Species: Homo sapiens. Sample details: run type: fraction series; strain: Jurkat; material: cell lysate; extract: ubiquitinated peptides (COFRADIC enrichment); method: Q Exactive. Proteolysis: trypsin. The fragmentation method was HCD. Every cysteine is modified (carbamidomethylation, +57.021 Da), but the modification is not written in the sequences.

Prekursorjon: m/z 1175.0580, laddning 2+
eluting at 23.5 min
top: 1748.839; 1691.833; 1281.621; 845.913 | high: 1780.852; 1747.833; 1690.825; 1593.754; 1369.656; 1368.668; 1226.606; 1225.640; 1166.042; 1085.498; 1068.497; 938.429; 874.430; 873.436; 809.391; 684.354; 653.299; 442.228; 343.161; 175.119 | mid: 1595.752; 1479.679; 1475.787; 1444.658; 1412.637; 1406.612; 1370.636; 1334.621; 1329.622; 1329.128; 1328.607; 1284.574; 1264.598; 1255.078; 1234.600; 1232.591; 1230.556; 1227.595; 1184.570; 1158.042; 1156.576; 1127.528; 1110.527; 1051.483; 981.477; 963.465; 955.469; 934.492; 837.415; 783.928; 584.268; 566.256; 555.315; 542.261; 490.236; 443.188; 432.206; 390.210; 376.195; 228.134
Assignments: 175.119 -> y_1; 376.195 -> y_3; 490.236 -> y_4; 584.268 -> b_6-H2O; 653.299 -> y_5; 809.391 -> y_7; 845.913 -> y_15^2; 874.430 -> y_16^2; 938.429 -> y_8; 963.465 -> b_10-H2O; 981.477 -> b_10; 1051.483 -> b_11-NH3; 1068.497 -> b_11; 1085.498 -> y_9; 1166.042 -> parent-H2O^2; 1184.570 -> y_10; 1264.598 -> y_11-NH3; 1281.621 -> y_11; 1368.668 -> y_12; 1479.679 -> y_13-NH3; 1593.754 -> y_14; 1690.825 -> y_15; 1691.833 -> y_15 iso1; 1747.833 -> y_16; 1748.839 -> y_16 iso1
Peptide call: (+43.01)-GQSTGKGPPQSPVFEGVYNNSR (highly likely, 90%)
Modified residues: carbamylation on the N-terminus
Calculated monoisotopic mass: 2348.1145 Da
Intensity explained: 59%
Protein: Ataxin-2-like protein (ATXN2L, Q8WWM7)
Protein's organism: Homo sapiens
Neutral mass: 2348.101 Da
Order not fixed by the main ion series: G1-K6, P9-Q10, G16-V17, N20-S21